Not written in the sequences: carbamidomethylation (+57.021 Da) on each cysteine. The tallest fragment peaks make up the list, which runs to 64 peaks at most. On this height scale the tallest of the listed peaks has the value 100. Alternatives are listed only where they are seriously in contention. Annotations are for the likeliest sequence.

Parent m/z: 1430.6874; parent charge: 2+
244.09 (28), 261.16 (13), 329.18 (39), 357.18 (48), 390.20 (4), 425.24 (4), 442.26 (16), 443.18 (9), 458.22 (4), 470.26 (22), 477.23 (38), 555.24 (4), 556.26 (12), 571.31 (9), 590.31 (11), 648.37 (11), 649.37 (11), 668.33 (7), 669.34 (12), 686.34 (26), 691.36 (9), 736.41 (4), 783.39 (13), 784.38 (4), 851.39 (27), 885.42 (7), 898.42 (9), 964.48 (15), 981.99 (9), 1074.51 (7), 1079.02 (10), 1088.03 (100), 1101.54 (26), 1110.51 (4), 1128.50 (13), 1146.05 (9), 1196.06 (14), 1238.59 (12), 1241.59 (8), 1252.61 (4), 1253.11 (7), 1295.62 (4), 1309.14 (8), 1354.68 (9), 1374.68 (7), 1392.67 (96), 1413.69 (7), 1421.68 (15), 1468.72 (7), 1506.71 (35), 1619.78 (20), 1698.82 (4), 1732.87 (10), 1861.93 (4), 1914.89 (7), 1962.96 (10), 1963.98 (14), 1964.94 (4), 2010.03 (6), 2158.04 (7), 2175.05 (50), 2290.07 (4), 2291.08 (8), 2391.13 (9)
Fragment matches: b3 = 244.09; y3 = 261.16; a4 = 329.18; b4 = 357.18; y4 = 390.20; a5 = 442.26; PDTE internal = 443.18; b5 = 470.26; y5 = 477.23; PDTEI internal = 556.26; b6 = 571.31; y6 = 590.31; b7-H2O = 668.33; PDTEIL internal = 669.34; b7 = 686.34; y7 = 691.36; b8 = 783.39; y8 = 851.39; b9 = 898.42; y9 = 964.48; y18^2 = 981.99; y20-H2O^2 = 1079.02; y20^2 = 1088.03; y10 = 1101.54; b11 = 1128.50; y22^2 = 1196.06; y11 = 1238.59; b12 = 1241.59; y23^2 = 1252.61; y23^2 isotope = 1253.11; y12 = 1295.62; y24^2 = 1309.14; b13 = 1354.68; y13-H2O = 1374.68; y13 = 1392.67; p-H2O^2 = 1421.68; b14 = 1468.72; y14 = 1506.71; y15 = 1619.78; y16 = 1732.87; y17 = 1861.93; y18 = 1962.96; y18 isotope = 1963.98; y20-NH3 = 2158.04; y20 = 2175.05; y21 = 2290.07; y21 isotope = 2291.08; y22 = 2391.13
Peptide call: AGDIITDPDTEILNPGHHICTISEGGK
ID confidence: confident, 99%
Alternative assignments: none
Modifications: only the fixed ones | Calculated mass: 2859.3709 Da | Mass error: -3.7 ppm | Matched intensity: 90% | From protein: DNA-directed RNA polymerase subunit alpha (rpoA, Q1D748) | Location: 119-145 | Species: Myxococcus xanthus | Residues whose order the peaks leave open: A1-D3, G25-K27

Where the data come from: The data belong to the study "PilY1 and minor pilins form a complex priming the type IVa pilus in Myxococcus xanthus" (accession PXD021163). The sample was prepared from Myxococcus xanthus DK 1622. The sample: strain: DK1622 derivative. The peptides come from proteins digested with trypsin. Tandem mass spectra were obtained on Q Exactive.